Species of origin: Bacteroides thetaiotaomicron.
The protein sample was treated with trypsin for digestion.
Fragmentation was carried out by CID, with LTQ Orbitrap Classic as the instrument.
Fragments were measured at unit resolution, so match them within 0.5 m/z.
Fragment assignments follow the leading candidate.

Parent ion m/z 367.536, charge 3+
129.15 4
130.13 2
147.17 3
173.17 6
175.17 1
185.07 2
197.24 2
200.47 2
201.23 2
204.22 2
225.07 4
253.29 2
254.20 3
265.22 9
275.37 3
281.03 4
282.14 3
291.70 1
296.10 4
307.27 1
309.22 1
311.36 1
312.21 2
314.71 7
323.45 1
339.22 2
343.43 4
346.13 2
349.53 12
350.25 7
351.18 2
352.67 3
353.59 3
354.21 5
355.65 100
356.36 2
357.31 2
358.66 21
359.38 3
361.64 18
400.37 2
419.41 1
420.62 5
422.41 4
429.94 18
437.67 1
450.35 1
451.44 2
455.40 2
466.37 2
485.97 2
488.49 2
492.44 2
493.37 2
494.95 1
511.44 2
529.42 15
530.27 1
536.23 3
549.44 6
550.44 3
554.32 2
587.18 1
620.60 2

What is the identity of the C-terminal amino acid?
K (lysine).

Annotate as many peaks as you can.
147.17: y1, 265.22: y4(2+), 314.71: y5(2+), 354.21: b3-H2O, 361.64: prec-H2O(3+), 429.94: y7(2+), 529.42: y4, 530.27: y4 13C

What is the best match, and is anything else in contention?
ELETVERPK, high

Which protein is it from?
Transcription elongation factor GreA (greA, A0A1H7VMX5), residues 18 to 26.

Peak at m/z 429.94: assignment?
The signal at m/z 429.94 is annotated y7(2+): the last 7 residues (ETVERPK), charge 2+.

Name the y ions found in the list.
y1, y4, y5 and y7.